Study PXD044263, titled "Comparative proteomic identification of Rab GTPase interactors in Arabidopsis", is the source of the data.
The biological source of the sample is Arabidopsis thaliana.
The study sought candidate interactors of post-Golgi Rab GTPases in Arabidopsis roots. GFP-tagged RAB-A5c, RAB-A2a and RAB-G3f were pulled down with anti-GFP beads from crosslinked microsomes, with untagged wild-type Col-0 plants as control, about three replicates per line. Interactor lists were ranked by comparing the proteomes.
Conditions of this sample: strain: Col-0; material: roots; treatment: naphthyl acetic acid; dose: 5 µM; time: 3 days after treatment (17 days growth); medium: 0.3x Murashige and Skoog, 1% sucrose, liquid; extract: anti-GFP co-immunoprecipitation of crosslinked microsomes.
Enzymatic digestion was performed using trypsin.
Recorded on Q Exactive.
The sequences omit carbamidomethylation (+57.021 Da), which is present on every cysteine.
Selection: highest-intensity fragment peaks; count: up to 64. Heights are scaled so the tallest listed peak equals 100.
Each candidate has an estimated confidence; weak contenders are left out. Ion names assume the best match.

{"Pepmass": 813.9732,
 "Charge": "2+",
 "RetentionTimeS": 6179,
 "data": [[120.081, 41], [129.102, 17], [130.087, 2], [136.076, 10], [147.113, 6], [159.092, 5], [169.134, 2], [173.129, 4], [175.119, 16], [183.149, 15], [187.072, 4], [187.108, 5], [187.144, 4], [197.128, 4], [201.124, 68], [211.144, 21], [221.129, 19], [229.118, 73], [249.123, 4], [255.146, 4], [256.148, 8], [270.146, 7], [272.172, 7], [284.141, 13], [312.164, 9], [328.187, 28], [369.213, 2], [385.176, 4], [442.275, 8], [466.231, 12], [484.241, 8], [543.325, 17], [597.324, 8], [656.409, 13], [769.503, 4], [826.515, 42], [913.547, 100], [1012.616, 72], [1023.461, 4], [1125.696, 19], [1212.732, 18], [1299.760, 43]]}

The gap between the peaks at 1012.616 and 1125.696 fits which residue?
It works out to 113.080, which fits leucine or isoleucine (L/I) (residue mass 113.084).

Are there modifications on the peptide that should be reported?
Modifications to report: none.

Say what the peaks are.
175.119 = y1, 272.172 = y2, 442.275 = y4, 543.325 = y5, 656.409 = y6, 826.515 = y8, 913.547 = y9, 1012.616 = y10, 1125.696 = y11, 1212.732 = y12, 1299.760 = y13, 229.118 = b2, 328.187 = b3, 255.146 = y2-NH3, 312.164 = y3-NH3, 484.241 = b5-H2O, 597.324 = b6-H2O, 201.124 = a2, 187.108 = VS internal, 369.213 = TIGP internal

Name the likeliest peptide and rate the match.
1. DLVSSLVSGLLTIGPR (near certain)

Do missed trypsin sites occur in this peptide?
Missed cleavages: none.

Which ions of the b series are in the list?
b2 and b3.